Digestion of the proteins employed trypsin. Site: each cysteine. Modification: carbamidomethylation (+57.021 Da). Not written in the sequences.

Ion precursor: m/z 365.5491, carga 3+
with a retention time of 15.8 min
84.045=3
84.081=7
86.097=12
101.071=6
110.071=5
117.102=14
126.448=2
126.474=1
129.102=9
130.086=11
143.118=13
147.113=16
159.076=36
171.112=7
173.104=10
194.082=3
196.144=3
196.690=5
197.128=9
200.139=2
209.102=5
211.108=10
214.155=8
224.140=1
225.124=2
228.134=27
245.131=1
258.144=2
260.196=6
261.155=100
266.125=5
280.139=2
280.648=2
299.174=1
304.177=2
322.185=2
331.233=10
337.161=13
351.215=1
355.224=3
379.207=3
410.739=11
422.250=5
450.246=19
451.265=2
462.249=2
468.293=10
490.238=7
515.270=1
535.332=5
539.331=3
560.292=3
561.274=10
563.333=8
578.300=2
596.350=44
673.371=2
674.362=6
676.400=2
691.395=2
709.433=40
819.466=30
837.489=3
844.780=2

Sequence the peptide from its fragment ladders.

The precursor's neutral mass is 1093.625 Da, given m/z 365.5491 and charge 3+.

The y ladder begins at 19.018 (water plus a proton) and is read from the C-terminus:
y1 147.113: +128.095 = K
y2 260.196: +113.083 = L/I
y3 331.233: +71.037 = A
y4 468.293: +137.060 = H
y5 539.331: +71.038 = A
y6 596.350: +57.019 = G
y7 709.433: +113.083 = L/I
y8 837.489: +128.056 = Q
MH+ minus the last y ion: 257.14 = perhaps E + K, or R + T (order unknown)

b series read N-terminus first; origin at a proton (1.007):
b2 159.076: +158.069 = perhaps A + S, or G + T (order unknown)
b3 258.144: +99.068 = V

Together the steps give [158.069]VQLGAHALK, with each open stretch written as its mass. L = Leu or Ile.

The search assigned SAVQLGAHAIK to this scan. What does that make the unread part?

158.069 Da is SA, whose residues add up to 158.069.
Calculated mass 1093.624 Da; observed 1093.625 Da.

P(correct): 99%
Fragment ions:
596.350 y6
709.433 y7
159.076 b2
147.113 y1
337.161 int(GAHA)
86.097 L/I immonium
130.086 y1-NH3
410.739 y8-NH3^2+
331.233 y3
468.293 y4
129.102 y1-H2O
84.081 K-NH3 immonium
101.071 Q immonium
260.196 y2
110.071 H immonium
266.125 int(GAH)
837.489 y8
539.331 y5
379.207 int(LGAH)
84.045 Q-NH3 immonium
355.224 y7^2+
451.265 y4-NH3
258.144 b3
322.185 int(HAI)
280.139 int(AHA)